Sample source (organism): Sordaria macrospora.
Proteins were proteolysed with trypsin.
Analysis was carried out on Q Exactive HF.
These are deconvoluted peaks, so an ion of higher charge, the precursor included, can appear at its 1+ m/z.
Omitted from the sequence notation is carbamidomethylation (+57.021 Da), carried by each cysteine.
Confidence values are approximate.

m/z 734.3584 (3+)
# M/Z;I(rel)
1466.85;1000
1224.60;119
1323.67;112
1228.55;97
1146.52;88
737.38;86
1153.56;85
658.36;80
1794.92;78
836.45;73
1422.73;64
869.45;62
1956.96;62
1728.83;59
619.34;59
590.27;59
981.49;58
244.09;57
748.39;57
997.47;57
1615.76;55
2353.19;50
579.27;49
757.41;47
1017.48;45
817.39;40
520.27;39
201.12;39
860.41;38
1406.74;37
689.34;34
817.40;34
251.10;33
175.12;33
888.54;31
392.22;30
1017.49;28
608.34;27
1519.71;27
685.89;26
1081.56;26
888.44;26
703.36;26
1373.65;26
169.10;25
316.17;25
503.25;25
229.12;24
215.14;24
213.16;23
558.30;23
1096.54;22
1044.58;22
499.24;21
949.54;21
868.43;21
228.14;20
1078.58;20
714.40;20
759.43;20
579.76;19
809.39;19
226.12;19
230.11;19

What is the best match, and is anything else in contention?
GADYGPAFVVAGVHDDEVINR
Match confidence: 0.99
Other contenders: n/a

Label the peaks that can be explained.
175.12	y1
226.12	internal-GPA
228.14	internal-VAG
244.09	b3
316.17	internal-PAF
499.24	y8(2+)
703.36	y13-NH3(2+)
860.41	y7
869.45	y16(2+)
997.47	y8
1096.54	y9
1153.56	y10
1224.60	y11
1323.67	y12
1422.73	y13
1794.92	y17

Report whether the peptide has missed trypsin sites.
No missed cleavages.

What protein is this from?
ethanolamine-phosphate cytidylyltransferase (SMACR_05597, A0A8S8ZIR5), residues 290 to 310.

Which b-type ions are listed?
b3.